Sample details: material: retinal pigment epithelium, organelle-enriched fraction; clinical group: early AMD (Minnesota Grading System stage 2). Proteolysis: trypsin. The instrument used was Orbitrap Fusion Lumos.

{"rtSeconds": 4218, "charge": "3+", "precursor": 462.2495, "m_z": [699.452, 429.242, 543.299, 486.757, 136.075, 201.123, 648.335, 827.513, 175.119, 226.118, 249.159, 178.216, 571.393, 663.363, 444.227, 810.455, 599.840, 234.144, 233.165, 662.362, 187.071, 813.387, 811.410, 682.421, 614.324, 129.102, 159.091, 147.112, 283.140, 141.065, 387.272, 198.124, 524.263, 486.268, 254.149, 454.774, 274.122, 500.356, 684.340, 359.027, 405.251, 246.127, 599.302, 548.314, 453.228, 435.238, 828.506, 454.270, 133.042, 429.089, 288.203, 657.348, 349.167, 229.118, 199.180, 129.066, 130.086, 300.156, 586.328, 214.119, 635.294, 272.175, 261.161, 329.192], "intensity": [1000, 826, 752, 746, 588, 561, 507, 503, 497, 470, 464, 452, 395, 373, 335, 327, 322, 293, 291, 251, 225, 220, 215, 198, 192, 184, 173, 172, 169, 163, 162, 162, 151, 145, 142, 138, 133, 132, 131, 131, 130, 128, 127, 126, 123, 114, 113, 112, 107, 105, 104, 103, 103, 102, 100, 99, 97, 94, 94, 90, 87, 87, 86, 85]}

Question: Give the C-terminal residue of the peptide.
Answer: It is arginine (R).

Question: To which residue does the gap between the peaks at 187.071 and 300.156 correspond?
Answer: Subtraction gives 113.085, which matches the residue mass of leucine or isoleucine (L/I) (113.084).

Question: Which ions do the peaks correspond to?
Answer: 175.119 y1, 329.192 y3, 429.242 y8^2, 486.757 y9^2, 543.299 y10^2, 599.840 y11^2, 657.348 y12^2, 187.071 b2, 300.156 b3, 599.302 y5-17

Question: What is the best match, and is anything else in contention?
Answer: ADILDGALMRPGR
Chance of being right: 99%